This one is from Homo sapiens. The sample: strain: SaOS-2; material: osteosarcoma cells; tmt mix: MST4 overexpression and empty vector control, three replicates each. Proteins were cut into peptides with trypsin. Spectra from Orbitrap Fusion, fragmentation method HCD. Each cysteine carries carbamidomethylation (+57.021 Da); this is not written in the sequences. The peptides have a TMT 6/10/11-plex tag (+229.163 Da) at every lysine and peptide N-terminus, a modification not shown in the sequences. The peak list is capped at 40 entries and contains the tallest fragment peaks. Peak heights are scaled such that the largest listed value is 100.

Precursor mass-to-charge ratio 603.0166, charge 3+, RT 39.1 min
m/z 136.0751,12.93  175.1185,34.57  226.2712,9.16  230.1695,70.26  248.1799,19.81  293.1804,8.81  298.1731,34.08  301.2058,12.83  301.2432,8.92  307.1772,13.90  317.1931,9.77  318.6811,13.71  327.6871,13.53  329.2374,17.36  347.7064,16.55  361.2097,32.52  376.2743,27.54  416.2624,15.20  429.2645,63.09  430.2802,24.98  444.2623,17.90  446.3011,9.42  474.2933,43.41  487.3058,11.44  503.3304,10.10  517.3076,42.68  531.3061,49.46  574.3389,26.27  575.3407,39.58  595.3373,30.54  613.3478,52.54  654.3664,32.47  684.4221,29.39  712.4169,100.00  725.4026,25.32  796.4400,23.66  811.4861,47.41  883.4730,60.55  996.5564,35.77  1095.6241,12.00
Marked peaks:
ion	m/z
y1 +R	175.1185
y3 +AA	317.1931
y4 +V	416.2624
y5 +T	517.3076
y6 +H	654.3664
y6++	327.6871
y7 +A	725.4026
y8 +A	796.4400
y9 +S	883.4730
y10 +L	996.5564
y11 +V	1095.6241
b1 +A	301.2058
b2 +Q	429.2645
b4 +PS	613.3478
b5 +V	712.4169
b6 +V	811.4861
y6-H2O++	318.6811
b4-H2O	595.3373
a5	684.4221
whole tag	230.1695
Peptide matches:
1) AQPSVVLSAAHTVAAR [secure]
Chemical formula: C76[13C]4H136N23[15N]O23; Bond coverage: 13 of 15; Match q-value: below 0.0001